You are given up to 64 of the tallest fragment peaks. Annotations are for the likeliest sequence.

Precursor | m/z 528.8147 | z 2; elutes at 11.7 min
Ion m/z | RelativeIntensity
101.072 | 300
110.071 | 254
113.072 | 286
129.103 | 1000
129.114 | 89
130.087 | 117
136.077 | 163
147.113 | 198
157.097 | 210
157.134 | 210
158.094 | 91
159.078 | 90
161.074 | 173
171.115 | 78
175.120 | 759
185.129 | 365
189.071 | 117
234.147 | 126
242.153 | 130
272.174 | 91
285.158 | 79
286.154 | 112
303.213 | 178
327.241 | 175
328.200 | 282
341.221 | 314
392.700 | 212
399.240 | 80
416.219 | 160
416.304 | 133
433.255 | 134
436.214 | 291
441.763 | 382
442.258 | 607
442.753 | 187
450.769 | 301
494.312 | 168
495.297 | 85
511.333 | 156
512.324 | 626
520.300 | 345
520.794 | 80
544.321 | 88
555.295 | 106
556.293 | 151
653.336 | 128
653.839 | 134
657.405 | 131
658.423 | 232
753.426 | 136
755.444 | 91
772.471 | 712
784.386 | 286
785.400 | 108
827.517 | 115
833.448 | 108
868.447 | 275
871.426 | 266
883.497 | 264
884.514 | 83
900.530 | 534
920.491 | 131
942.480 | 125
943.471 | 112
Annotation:
m/z 101.072: Imm-Q
m/z 129.103: a2
m/z 129.114: Imm-R
m/z 157.097: b2
m/z 158.094: y1-NH3
m/z 175.120: y1
m/z 285.158: b3
m/z 303.213: y2
m/z 416.304: y3
m/z 441.763: b8++
m/z 442.258: y7-NH3++
m/z 450.769: y7++
m/z 520.300: precursor-NH3++
m/z 658.423: y5
m/z 755.444: y6-NH3
m/z 772.471: y6
m/z 883.497: y7-NH3
m/z 900.530: y7
Top hit: GVQNEIIKR [very high, 99%]
Calculated monoisotopic mass: 1055.6087 Da
Backbone bonds with an ion: 6 of 8
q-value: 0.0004
Species: Nitratidesulfovibrio vulgaris
Measured neutral mass: 1055.615 Da

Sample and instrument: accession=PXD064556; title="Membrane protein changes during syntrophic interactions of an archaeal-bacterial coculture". Organisms in this study: Nitratidesulfovibrio vulgaris str. Hildenborough and Methanococcus maripaludis S2. The sample: material: whole cells; medium: CCMA medium, anaerobic, 37 °C; time: stationary phase. Enzymatic digestion was performed using trypsin. The peptide ions were fragmented by HCD; the mass spectrometer was Orbitrap Exploris 480.